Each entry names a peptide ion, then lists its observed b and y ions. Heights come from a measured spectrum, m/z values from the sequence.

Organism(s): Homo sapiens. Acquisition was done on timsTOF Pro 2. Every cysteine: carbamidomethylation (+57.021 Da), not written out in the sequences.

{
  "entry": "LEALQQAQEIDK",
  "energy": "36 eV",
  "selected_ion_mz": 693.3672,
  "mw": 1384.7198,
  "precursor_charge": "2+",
  "ms2": [[243.134, 510, "b2"], [262.140, 510, "y2"], [314.171, 999, "b3"], [375.224, 553, "y3"], [427.255, 391, "b4"], [504.266, 94, "y4"], [555.314, 238, "b5"], [632.325, 519, "y5"], [683.372, 391, "b6"], [703.362, 391, "y6"], [831.421, 961, "y7"], [882.468, 272, "b8"], [959.479, 510, "y8"], [1011.511, 208, "b9"], [1072.563, 247, "y9"], [1143.600, 383, "y10"]]
}

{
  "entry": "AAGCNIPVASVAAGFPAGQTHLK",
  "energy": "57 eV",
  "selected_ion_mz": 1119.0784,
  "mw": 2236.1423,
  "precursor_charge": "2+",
  "ms2": [[474.177, 417, "b5"], [587.261, 625, "b6"], [626.362, 797, "y5"], [683.383, 313, "y6"], [684.313, 613, "b7"], [754.421, 600, "y7"], [783.382, 306, "b8"], [851.473, 349, "y8"], [854.419, 460, "b9"], [998.542, 441, "y9"], [1055.563, 545, "y10"], [1111.556, 895, "b12"], [1126.600, 300, "y11"], [1197.637, 325, "y12"], [1383.738, 999, "y14"], [1386.683, 129, "b15"], [1454.775, 545, "y15"], [1553.844, 55, "y16"], [1650.896, 496, "y17"]]
}

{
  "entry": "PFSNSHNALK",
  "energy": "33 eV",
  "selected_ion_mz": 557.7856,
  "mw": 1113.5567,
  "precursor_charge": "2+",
  "ms2": [[260.197, 230, "y2"], [331.234, 196, "y3"], [332.160, 271, "b3"], [445.277, 388, "y4"], [446.203, 298, "b4"], [533.235, 93, "b5"], [582.336, 430, "y5"], [669.368, 420, "y6"], [670.294, 36, "b6"], [783.411, 157, "y7"], [784.337, 147, "b7"], [855.374, 521, "b8"], [870.443, 999, "y8"], [968.458, 63, "b9"], [1017.511, 615, "y9"]]
}